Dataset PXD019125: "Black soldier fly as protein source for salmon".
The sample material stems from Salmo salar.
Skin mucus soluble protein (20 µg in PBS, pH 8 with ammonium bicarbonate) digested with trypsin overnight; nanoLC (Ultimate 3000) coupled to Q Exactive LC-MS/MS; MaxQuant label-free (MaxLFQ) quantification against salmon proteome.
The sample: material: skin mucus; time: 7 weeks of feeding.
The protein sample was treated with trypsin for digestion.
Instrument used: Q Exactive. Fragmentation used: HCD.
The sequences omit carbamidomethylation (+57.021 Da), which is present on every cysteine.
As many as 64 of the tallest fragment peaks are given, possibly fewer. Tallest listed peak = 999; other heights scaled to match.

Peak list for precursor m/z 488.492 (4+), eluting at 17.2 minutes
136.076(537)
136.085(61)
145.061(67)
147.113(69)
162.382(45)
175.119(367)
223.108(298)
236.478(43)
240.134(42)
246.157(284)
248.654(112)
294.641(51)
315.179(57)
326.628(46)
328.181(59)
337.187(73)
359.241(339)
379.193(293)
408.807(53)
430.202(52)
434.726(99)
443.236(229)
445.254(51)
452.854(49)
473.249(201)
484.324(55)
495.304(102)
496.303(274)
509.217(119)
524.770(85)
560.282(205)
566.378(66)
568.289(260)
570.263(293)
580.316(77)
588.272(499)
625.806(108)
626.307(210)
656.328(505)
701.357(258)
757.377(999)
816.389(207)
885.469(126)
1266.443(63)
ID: DGTRASIDSYKTCHLAR - 99%
Mods: only the fixed ones | Calculated monoisotopic mass: 1949.9378 Da | Explained intensity: 78% | Backbone bonds with an ion: 12 of 16 | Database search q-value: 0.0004 | Order taken from the database: D1-R4, A5-S6
Ion assignments: 175.119 y1 | 246.157 y2 | 359.241 y3 | 496.303 y4 | 248.654 y4(2+) | 656.328 y5 | 757.377 y6 | 379.193 y6(2+) | 885.469 y7 | 443.236 y7(2+) | 524.770 y8(2+) | 568.289 y9(2+) | 625.806 y10(2+) | 430.202 b4 | 588.272 b6 | 294.641 b6(2+) | 701.357 b7 | 816.389 b8 | 434.726 y7-17(2+) | 570.263 b6-18 | 145.061 a2 | 560.282 a6 | 315.179 int(GTR) | 136.076 immonium Y